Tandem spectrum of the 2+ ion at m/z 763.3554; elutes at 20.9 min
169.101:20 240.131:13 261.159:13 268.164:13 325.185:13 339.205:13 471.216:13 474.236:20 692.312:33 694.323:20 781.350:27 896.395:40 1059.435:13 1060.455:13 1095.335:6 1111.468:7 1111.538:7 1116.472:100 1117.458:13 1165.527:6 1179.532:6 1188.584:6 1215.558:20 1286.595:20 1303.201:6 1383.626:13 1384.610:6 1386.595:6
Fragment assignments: y5 at 474.236 | y7 at 694.323 | y8 at 781.350 | y9 at 896.395 | y10 at 1059.435 | y11 at 1116.472 | y12 at 1215.558 | y13 at 1286.595 | y14 at 1383.626 | y14++ at 692.312 | b3 at 240.131 | int. PAV at 268.164 | int. PAVG at 325.185
Potential peptides:
1. AAPAVGYDSGYGAGNR: 99%
Molecular formula: C65H96N20O23
Precursor error: +0.3 ppm
Intensity explained: 71%
Protein: Transcription initiation factor TFIID subunit 15b (LOC101514147, A0A1S2Y6Q8)
Location: 315-330

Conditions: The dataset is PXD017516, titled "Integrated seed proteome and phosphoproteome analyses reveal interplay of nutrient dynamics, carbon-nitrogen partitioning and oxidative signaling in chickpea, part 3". Sample species: Cicer arietinum. Conditions of this sample: material: seed; extract: TiO2 phosphopeptide enrichment. The enzyme used for digestion was trypsin. The peptides were measured on TripleTOF 6600.